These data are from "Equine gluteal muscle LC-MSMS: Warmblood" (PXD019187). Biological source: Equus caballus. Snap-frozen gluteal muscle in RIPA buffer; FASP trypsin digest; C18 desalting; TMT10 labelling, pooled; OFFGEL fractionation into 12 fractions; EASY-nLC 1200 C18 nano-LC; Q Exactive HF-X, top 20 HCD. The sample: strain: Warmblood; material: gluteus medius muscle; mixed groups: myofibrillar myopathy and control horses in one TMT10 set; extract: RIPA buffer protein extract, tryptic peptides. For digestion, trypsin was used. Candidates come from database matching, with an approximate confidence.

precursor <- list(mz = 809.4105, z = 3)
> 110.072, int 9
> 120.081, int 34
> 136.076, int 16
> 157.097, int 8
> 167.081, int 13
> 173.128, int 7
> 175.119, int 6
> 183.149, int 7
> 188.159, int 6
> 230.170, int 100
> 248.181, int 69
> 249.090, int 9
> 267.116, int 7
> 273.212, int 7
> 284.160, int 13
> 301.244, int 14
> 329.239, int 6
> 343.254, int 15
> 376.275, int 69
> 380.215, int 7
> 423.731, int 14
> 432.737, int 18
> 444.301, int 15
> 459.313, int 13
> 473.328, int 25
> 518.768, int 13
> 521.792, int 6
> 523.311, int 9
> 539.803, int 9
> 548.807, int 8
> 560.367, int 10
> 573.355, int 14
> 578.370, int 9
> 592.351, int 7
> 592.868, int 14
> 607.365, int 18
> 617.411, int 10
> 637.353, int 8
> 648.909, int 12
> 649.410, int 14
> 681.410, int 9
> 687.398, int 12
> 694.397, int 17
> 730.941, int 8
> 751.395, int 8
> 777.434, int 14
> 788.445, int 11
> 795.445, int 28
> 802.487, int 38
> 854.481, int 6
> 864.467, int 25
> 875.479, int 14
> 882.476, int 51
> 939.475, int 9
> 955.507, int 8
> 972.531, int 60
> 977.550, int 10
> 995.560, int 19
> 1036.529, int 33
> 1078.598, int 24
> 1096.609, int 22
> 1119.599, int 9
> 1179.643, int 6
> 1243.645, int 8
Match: (tmt)-LTYSTSLTM(ox)FPSTNNM(ox)K(tmt)
Assignment confidence: almost certain
Theoretical neutral mass: 2425.2275 Da
Precursor mass error: -7.3 ppm
Explained intensity: 64%
Cleavages seen: 15 of 16
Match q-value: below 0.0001
Order taken from the database: S12-T13
Peak identities: y_1 (376.28), y_2 (523.31), y_3 (637.35), y_4 (751.40), y_6 (939.48), y_7 (1036.53), y_7++ (518.77), b_1 (343.25), b_2 (444.30), b_3 (607.37), b_4 (694.40), b_5 (795.45), b_6 (882.48), b_7 (995.56), b_8 (1096.61), b_9 (1243.65), y_2-CH4SO (459.31), y_3-CH4SO (573.36), y_4-CH4SO (687.40), y_5-CH4SO (788.45), y_6-CH4SO (875.48), y_7-CH4SO (972.53), y_8-CH4SO (1119.60), b_5-H2O (777.43), b_6-H2O (864.47), b_7-H2O (977.55), b_8-H2O (1078.60), b_9-CH4SO (1179.64), a_6 (854.48), internal TM(ox) (249.09), immonium F (120.08), immonium Y (136.08), intact tag (230.17)